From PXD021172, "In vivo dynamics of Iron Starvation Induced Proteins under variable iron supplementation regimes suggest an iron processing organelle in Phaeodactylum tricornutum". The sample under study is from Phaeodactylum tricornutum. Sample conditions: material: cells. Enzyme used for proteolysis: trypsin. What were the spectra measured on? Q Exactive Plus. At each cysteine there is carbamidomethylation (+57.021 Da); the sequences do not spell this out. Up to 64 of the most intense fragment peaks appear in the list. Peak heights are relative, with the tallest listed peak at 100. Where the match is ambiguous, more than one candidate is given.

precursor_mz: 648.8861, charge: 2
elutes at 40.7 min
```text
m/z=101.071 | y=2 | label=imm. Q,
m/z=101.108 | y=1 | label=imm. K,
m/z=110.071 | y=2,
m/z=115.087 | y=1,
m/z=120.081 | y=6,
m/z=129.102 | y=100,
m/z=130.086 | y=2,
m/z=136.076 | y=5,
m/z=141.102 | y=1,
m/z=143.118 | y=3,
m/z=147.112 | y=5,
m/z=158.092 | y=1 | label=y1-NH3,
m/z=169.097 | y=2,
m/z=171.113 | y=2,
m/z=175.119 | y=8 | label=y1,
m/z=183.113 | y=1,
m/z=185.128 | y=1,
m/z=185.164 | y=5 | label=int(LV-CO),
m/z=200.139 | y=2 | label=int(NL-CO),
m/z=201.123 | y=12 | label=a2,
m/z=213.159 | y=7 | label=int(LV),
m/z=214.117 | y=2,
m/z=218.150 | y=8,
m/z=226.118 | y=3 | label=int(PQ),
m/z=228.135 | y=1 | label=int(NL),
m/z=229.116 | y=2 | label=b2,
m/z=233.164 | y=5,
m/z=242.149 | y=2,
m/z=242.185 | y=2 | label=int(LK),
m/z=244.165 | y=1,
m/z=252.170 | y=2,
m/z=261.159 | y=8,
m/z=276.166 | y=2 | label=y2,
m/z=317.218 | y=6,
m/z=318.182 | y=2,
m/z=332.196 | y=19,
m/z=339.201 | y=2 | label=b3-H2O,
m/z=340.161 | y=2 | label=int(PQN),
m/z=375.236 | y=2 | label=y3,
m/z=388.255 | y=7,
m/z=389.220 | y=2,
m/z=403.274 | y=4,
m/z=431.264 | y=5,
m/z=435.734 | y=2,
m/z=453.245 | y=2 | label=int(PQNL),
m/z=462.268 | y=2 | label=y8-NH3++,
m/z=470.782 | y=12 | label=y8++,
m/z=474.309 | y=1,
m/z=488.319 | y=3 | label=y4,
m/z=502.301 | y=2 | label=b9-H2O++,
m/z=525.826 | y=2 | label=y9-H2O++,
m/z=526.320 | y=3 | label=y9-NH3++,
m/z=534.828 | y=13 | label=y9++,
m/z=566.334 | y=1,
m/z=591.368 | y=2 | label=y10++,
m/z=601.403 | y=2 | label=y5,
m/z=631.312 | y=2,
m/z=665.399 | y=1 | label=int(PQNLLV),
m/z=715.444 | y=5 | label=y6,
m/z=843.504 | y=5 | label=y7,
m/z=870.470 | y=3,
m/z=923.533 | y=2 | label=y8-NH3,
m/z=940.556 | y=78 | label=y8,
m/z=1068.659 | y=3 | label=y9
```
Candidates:
1. DLKPQNLLVTR | 99%
Elemental formula: C57H101N17O17
Precursor mass error: +1.2 ppm
Share of listed intensity explained: 47%
Bonds covered: 10 of 10
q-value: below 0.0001
Neutral mass: 1295.758 Da
Order not fixed by the main ion series: none